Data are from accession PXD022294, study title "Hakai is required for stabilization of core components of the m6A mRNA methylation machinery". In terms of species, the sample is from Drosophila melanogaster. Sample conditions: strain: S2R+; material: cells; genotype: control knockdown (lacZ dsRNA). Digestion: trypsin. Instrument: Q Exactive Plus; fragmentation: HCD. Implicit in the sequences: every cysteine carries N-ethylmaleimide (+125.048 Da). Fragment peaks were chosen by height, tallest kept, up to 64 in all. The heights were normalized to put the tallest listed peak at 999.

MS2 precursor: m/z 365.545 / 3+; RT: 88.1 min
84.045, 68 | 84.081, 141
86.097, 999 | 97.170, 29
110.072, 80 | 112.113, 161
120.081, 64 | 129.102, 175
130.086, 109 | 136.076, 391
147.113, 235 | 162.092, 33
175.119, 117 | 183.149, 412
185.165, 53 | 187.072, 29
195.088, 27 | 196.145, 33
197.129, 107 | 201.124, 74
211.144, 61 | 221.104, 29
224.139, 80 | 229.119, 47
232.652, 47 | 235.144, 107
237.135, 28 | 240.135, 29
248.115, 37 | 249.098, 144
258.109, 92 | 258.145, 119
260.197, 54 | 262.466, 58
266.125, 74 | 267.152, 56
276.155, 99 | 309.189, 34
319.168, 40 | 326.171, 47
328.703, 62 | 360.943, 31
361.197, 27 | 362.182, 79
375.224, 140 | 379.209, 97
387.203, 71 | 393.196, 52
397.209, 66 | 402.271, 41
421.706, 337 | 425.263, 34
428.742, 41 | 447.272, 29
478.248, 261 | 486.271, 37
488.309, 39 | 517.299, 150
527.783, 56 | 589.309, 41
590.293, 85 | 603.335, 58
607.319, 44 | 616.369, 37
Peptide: QHIIDIVEK - 99%
PTMs: none
Intensity explained: 44%
Backbone bonds with an ion: 7 of 8
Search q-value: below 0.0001
Order not shown by the fragments: Q1-H2
Annotated peaks: E-H2O immonium = 84.045; K-NH3 immonium = 84.081; L/I immonium = 86.097; H immonium = 110.072; y1-H2O = 129.102; y1-NH3 = 130.086; y1 = 147.113; b2-H2O = 248.115; b2-NH3 = 249.098; y2-H2O = 258.145; b2 = 266.125; y2 = 276.155; b3-H2O = 361.197; b3-NH3 = 362.182; y3 = 375.224; b3 = 379.209; y4 = 488.309; b5-H2O = 589.309; b5-NH3 = 590.293; y5 = 603.335; b5 = 607.319